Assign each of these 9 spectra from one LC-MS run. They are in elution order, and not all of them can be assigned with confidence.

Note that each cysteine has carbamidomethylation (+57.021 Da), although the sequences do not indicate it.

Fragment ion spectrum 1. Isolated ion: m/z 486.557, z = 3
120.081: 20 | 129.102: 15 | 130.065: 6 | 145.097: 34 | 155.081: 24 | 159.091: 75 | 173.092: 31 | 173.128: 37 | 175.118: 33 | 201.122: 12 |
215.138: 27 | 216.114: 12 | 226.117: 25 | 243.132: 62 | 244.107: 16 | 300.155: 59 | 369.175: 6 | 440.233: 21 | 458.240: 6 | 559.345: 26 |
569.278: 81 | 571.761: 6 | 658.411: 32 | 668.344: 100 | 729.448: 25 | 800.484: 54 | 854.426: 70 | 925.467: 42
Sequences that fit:
1) LSDGCAWVEQHR: secure
Monoisotopic mass: 1456.6517 Da
Matched intensity: 50%
Explained peaks: 159.091 = imm(W); 173.128 = a_2+; 175.118 = y_1+; 201.122 = b_2+; 440.233 = y_3+; 569.278 = y_4+; 571.761 = y_9++; 668.344 = y_5+; 854.426 = y_6+; 925.467 = y_7+
Another precursor seems to contribute: ATAAVVAELK (2+), giving 173.092 = b_2+; 559.345 = y_5+; 658.411 = y_6+; 729.448 = y_7+; 800.484 = y_8+

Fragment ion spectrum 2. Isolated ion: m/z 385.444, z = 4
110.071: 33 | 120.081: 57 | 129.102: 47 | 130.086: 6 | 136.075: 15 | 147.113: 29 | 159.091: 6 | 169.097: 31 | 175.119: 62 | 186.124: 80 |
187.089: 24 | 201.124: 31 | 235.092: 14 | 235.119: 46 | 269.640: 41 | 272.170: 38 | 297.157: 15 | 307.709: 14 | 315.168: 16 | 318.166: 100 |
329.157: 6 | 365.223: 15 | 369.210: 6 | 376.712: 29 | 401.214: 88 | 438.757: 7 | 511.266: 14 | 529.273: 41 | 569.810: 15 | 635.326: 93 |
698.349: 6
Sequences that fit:
1) DGRVTIMMPHPER: secure
Monoisotopic mass: 1537.7494 Da
Matched intensity: 54%
Explained peaks: 110.071 = imm(H); 175.119 = y_1+; 201.124 = internal VT; 235.119 = internal PH; 269.640 = y_4++; 318.166 = y_5++; 329.157 = b_3+; 401.214 = y_3+; 511.266 = b_5-H2O+; 529.273 = b_5+; 635.326 = y_5+

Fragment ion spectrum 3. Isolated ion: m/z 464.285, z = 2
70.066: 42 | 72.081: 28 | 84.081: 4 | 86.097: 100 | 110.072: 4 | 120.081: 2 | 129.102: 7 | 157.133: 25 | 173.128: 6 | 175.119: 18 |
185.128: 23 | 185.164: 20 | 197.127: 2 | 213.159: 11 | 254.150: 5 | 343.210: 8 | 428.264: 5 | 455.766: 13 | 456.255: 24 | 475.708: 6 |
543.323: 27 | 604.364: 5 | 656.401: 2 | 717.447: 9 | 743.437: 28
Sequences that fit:
1) LASLSLPAR: secure
Monoisotopic mass: 926.5549 Da
Matched intensity: 68%
Explained peaks: 70.066 = imm(P); 86.097 = imm(L/I); 157.133 = a_2+; 175.119 = y_1+; 185.128 = b_2+; 254.150 = b_3-H2O+; 343.210 = y_3+; 455.766 = prec-NH3++; 543.323 = y_5+; 656.401 = y_6+; 743.437 = y_7+

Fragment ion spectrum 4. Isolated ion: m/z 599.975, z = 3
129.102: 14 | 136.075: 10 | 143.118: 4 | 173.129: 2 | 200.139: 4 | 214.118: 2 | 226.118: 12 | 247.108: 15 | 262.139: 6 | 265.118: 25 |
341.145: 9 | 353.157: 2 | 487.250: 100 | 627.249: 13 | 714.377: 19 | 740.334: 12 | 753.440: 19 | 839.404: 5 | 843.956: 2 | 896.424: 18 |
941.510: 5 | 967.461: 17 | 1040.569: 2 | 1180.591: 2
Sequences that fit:
1) EYSAGHIVGAVNIPQDK: probable
Monoisotopic mass: 1796.9057 Da
Matched intensity: 85%
Explained peaks: 129.102 = y_1-H2O+; 136.075 = imm(Y); 214.118 = internal VN; 226.118 = internal PQ; 262.139 = y_2+; 265.118 = a_2+; 341.145 = internal PQD; 353.157 = internal SAGH; 487.250 = y_4+; 627.249 = b_6-H2O+; 714.377 = y_6+; 740.334 = b_7-H2O+; 839.404 = b_8-H2O+; 896.424 = b_9-H2O+; 941.510 = y_9+; 967.461 = b_10-H2O+; 1040.569 = y_10+

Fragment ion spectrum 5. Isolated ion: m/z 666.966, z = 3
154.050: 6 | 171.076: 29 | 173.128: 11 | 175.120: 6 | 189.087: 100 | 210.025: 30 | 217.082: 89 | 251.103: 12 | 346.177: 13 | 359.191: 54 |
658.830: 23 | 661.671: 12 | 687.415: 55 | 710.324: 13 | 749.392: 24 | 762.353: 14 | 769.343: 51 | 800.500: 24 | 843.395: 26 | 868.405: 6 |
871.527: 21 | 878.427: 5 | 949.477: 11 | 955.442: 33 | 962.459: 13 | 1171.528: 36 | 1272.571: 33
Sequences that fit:
1) SEYSLFTSESVSEGHPDK: probable
Monoisotopic mass: 1997.8854 Da
Matched intensity: 57%
Explained peaks: 189.087 = a_2+; 217.082 = b_2+; 251.103 = internal YS; 359.191 = y_3+; 710.324 = y_13++; 769.343 = y_7+; 868.405 = y_8+; 955.442 = y_9+; 1171.528 = y_11+; 1272.571 = y_12+

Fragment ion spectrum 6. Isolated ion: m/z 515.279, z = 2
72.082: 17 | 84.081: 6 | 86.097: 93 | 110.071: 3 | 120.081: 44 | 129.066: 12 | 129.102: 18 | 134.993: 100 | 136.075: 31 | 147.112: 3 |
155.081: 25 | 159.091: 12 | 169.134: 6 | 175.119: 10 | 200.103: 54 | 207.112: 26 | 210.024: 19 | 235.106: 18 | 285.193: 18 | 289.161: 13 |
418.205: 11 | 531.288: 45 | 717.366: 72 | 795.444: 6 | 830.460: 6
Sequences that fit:
1) AGALWLENR: secure
Monoisotopic mass: 1028.5403 Da
Matched intensity: 49%
Explained peaks: 86.097 = imm(L/I); 129.066 = b_2+; 159.091 = imm(W); 175.119 = y_1+; 200.103 = b_3+; 289.161 = y_2+; 418.205 = y_3+; 531.288 = y_4+; 717.366 = y_5+; 830.460 = y_6+

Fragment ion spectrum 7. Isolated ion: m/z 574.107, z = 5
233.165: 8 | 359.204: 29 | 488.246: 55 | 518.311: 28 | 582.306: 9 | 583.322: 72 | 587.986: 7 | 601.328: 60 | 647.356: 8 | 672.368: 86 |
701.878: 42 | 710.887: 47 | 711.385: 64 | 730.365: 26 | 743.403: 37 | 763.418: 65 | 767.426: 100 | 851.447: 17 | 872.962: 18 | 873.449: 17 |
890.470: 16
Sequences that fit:
1) RVLARPGHFMPASLIDSQFAALESPR: probable
Monoisotopic mass: 2865.5072 Da
Matched intensity: 82%
Explained peaks: 359.204 = y_3+; 488.246 = y_4+; 583.322 = b_10++; 587.986 = b_16+++; 601.328 = y_5+; 672.368 = y_6+; 701.878 = b_13-H2O++; 710.887 = b_13++; 711.385 = b_13++ isotope; 743.403 = y_7+; 767.426 = b_14++; 851.447 = y_16++; 872.962 = b_16-NH3++; 873.449 = y_8-NH3+; 890.470 = y_8+

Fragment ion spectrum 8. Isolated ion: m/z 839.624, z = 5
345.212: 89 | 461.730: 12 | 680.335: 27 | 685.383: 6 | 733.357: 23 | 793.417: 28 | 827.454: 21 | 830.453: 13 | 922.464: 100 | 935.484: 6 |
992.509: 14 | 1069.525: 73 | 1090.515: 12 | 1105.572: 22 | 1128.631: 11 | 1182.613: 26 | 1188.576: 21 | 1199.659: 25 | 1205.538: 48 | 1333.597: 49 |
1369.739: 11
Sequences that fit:
1) TVAGEIGSSTMPHKVNPIDFENSEGNLGIANALFQHLASK: uncertain
Explained peaks: 685.383 = y_13++; 827.454 = y_16++; 830.453 = y_7+; 935.484 = y_18++; 992.509 = y_19++; 1128.631 = y_10+; 1182.613 = y_11-NH3+; 1199.659 = y_11+; 1369.739 = y_13+
Another precursor seems to contribute: HTLEQALEFIQDDELCEVTPK (3+), giving 345.212 = y_3+; 680.335 = b_6+; 733.357 = y_6+; 793.417 = b_7+; 922.464 = b_8+; 1069.525 = b_9+; 1205.538 = y_10+; 1333.597 = y_11+

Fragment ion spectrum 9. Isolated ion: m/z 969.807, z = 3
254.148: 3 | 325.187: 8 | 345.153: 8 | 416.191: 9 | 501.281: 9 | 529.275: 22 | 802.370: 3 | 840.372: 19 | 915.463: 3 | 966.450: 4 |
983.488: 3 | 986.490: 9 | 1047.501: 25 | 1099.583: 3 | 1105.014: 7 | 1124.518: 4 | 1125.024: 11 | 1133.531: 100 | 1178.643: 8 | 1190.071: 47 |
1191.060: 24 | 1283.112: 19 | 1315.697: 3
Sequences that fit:
1) IASAWIGDGATAESDFHTALTFAHVYR: probable
Monoisotopic mass: 2906.3988 Da
Matched intensity: 81%
Explained peaks: 254.148 = b_3-H2O+; 325.187 = b_4-H2O+; 345.153 = internal SAW; 416.191 = internal ASAW; 501.281 = a_5+; 529.275 = b_5+; 983.488 = y_17++; 1047.501 = y_19++; 1105.014 = y_20++; 1124.518 = y_21-H2O++; 1125.024 = y_21-NH3++; 1133.531 = y_21++; 1178.643 = y_10+; 1190.071 = y_22++; 1283.112 = y_23++; 1315.697 = y_11+

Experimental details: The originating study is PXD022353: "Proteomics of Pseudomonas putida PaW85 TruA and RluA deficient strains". The specimen is from Pseudomonas putida KT2440. Experimental condition: strain: PaW85 (KT2440 isogenic); material: whole cells; genotype: wild type; medium: M9 glucose + casamino acids; time: mid-log phase. Peptides were produced with trypsin as the protease. These spectra were measured on LTQ Orbitrap XL.